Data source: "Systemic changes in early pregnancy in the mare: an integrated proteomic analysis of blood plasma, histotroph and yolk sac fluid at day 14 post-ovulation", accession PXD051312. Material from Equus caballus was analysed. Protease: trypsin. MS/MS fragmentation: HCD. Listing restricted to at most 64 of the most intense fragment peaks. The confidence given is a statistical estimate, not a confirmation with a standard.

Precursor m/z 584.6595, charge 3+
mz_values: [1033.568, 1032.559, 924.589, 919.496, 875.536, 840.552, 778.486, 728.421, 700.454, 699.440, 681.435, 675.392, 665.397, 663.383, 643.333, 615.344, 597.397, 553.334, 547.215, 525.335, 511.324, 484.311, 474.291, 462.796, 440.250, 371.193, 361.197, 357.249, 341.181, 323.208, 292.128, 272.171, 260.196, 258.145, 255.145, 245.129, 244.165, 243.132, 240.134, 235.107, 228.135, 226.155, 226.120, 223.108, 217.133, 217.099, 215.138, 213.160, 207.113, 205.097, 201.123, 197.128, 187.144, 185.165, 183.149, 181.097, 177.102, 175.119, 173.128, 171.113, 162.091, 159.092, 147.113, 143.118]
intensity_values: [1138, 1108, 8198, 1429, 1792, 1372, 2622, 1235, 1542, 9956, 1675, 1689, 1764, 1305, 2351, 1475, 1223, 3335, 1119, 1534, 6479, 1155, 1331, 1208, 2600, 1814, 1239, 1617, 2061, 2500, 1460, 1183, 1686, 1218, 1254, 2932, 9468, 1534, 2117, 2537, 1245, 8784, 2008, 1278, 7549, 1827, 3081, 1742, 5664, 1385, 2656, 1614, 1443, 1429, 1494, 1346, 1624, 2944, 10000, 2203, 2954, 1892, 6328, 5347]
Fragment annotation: {"147.11": "y1", "244.17": "y2", "357.25": "y3", "840.55": "y7", "235.11": "b2", "226.16": "y2-H2O", "217.10": "b2-H2O", "207.11": "a2"}
Leading candidate: FSIEGSYQLEKILPK
Confidence in the match: 0.90
Other candidates: none close
PTMs: none; Chemical formula: C82H130N18O24; Monoisotopic mass: 1750.9505 Da; Backbone bonds with an ion: 5 of 14; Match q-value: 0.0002; Taxon: Equus caballus; Measured neutral mass: 1750.957 Da